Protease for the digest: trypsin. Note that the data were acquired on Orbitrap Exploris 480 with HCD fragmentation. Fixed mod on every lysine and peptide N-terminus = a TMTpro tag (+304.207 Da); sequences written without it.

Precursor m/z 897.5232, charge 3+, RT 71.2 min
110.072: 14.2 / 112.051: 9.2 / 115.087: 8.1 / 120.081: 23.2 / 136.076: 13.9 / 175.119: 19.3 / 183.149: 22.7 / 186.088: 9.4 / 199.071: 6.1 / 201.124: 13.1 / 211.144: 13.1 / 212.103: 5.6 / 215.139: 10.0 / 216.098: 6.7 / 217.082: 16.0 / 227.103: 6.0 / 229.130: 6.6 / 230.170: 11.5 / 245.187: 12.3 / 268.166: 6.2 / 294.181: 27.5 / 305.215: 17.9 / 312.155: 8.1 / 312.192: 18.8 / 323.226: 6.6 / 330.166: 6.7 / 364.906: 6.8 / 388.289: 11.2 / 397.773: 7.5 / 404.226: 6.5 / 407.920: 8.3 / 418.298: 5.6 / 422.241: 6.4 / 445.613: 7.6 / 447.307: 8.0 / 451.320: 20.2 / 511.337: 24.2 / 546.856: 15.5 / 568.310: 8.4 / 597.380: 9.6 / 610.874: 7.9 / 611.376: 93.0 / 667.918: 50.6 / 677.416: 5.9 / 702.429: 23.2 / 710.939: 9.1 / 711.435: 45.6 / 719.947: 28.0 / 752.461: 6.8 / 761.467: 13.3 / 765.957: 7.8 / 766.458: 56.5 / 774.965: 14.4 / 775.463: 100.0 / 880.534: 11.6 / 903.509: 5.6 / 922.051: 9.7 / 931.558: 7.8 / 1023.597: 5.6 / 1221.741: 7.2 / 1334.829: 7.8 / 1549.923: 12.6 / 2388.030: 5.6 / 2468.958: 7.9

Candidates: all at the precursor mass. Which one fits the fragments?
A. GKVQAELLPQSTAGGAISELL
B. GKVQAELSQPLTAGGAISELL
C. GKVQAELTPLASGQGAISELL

B, that is, GKVQAELSQPLTAGGAISELL. Matched fragment ions of the b and y series: 11 for A, 14 for B and 10 for C.

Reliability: firm, 99%
Ion assignments: 245.187 y2; 397.773 b2++; 447.307 b3++; 511.337 b4++; 546.856 b5++; 1221.741 b6; 611.376 b6++; 1334.829 b7; 667.918 b7++; 711.435 b8++; 1549.923 b9; 775.463 b9++; 880.534 b11++; 1023.597 b15++; 702.429 b8-H2O++; 766.458 b9-H2O++; 922.051 b12-H2O++; 183.149 internal PL-CO; 186.088 internal AGG; 199.071 internal SE-H2O; 201.124 internal LS; 211.144 internal PL; 215.139 internal LT; 216.098 internal SQ; 217.082 internal SE; 294.181 internal PLT-H2O; 312.155 internal ELS-H2O; 312.192 internal PLT; 330.166 internal ELS; 305.215 tag ion